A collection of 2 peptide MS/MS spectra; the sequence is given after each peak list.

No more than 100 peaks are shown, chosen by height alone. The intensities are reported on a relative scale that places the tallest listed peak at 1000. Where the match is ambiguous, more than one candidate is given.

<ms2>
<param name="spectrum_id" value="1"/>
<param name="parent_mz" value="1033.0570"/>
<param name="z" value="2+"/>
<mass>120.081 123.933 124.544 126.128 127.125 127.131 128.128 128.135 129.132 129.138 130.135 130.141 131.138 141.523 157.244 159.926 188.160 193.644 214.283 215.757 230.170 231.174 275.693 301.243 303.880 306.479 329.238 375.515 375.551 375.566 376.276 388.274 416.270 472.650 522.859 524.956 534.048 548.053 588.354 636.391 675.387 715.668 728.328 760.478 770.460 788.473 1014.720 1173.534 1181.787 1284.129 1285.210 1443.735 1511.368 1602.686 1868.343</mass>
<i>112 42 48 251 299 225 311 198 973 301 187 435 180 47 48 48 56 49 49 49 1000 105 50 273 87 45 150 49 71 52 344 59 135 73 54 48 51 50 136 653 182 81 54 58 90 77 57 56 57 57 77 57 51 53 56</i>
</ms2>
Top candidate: (+229.16)-VSATSIFFESMPYK(+229.16)
Match probability: 99%
Modifications: a TMT 6/10/11-plex tag on the N-terminus and a TMT 6/10/11-plex tag on K14
Precursor neutral mass: 2064.099 Da
Peak labels:
y1: 376.276
y3: 636.391
b1: 329.238
b2: 416.270
b4: 588.354
b5: 675.387
b6: 788.473
b6-H2O: 770.460
a1: 301.243
a2: 388.274
a6: 760.478
imm F: 120.081
intact tag: 230.170
tag reporter: 126.128
tag reporter: 127.125
tag reporter: 127.131
tag reporter: 128.128
tag reporter: 128.135
tag reporter: 129.132
tag reporter: 129.138
tag reporter: 130.135
tag reporter: 130.141
tag reporter: 131.138
intact tag M+1: 231.174

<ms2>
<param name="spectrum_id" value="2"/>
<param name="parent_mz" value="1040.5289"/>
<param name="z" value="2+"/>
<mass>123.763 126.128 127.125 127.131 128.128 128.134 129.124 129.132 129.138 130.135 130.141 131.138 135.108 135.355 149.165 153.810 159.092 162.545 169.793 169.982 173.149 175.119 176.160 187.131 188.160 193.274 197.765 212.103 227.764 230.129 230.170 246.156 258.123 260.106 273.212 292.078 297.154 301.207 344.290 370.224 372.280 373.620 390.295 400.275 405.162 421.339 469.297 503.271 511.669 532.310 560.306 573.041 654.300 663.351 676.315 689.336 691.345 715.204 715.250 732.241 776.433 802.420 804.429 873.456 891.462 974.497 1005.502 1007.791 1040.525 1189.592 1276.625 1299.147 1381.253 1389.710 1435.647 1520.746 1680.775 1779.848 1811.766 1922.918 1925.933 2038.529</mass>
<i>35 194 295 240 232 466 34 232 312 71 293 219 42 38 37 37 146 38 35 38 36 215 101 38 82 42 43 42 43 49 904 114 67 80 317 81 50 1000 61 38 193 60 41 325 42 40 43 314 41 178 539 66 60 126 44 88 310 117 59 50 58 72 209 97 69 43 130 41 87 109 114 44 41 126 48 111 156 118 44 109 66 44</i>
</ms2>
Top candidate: (+229.16)-AVC(+57.02)MLSNTTAIGEAWAR
Match probability: 95%
Modifications: a TMT 6/10/11-plex tag on the N-terminus and carbamidomethylation on C3
Precursor neutral mass: 2079.043 Da
Peak labels:
y1: 175.119
y2: 246.156
y4: 503.271
y6: 689.336
y7: 802.420
y8: 873.456
y9: 974.497
y11: 1189.592
y12: 1276.625
y13: 1389.710
y14: 1520.746
y15: 1680.775
y16: 1779.848
b1: 301.207
b2: 400.275
b3: 560.306
b4: 691.345
b5: 804.429
b6: 891.462
b7: 1005.502
a1: 273.212
a2: 372.280
a3: 532.310
a4: 663.351
a5: 776.433
precursor^2: 1040.525
AW-CO internal: 230.129
AW internal: 258.123
VC(+57.02) internal: 260.106
C(+57.02)M internal: 292.078
C(+57.02)ML internal: 405.162
imm W: 159.092
intact tag: 230.170
tag reporter: 126.128
tag reporter: 127.125
tag reporter: 127.131
tag reporter: 128.128
tag reporter: 128.134
tag reporter: 129.132
tag reporter: 129.138
tag reporter: 130.135
tag reporter: 130.141
tag reporter: 131.138

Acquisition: Proteins were digested with trypsin. The instrument was Q Exactive HF. Where isotope peaks gave a fragment's charge, it was converted to its singly charged m/z.